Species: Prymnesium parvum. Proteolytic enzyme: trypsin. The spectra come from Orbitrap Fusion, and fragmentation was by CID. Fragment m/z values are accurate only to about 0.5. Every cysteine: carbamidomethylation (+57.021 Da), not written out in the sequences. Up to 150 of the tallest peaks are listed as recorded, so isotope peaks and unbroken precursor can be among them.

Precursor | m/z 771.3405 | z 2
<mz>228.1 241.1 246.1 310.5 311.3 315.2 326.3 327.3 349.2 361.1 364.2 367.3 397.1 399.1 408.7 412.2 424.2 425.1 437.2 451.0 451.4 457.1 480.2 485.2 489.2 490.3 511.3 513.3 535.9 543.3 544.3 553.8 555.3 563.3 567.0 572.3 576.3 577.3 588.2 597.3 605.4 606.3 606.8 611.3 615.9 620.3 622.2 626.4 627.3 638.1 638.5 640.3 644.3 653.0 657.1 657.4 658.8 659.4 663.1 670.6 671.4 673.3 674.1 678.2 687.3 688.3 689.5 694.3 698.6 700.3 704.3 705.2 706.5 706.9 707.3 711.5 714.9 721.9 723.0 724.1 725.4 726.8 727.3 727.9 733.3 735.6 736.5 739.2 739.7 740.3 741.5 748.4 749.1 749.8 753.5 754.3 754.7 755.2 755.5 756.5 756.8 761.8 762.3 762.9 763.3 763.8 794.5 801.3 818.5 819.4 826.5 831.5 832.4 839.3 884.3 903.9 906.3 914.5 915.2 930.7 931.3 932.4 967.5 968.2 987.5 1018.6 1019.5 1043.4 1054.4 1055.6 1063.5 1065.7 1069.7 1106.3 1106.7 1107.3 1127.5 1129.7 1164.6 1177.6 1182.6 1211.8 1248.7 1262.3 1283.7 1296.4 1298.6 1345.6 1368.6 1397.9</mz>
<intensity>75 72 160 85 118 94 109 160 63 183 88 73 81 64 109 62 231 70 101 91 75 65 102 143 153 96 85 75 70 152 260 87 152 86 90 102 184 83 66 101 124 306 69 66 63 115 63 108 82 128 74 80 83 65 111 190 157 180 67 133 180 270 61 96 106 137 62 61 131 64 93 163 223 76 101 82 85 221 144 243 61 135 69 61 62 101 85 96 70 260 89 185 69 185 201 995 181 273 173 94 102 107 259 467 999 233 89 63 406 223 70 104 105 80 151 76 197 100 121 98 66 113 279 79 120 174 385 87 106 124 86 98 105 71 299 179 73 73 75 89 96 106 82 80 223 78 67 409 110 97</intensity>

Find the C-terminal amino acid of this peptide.
Arginine, i.e. R.

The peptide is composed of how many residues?
Peptide length = 14 residues.

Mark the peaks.
* 246.1 = y2 +AR
* 361.1 = y3 +D
* 489.2 = y4 +Q
* 576.3 = y5 +S
* 704.3 = y6 +Q
* 818.5 = y7 +N
* 1018.6 = y9 +SL
* 437.2 = b4
* 611.3 = b6 +SS
* 1296.4 = b12
* 228.1 = y2-H2O
* 687.3 = y6-NH3
* 801.3 = y7-NH3
* 1164.6 = b11-NH3
* 762.3 = parent-H2O++
* 763.3 = parent-NH3++
* 577.3 = y5 isotope
* 819.4 = y7 isotope

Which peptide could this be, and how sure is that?
DSFSSSLNQSQDAR
Match confidence: 0.99
Alternative assignments: n/a

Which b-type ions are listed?
b4, b6 and b12.

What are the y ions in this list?
y2, y3, y4, y5, y6, y7 and y9.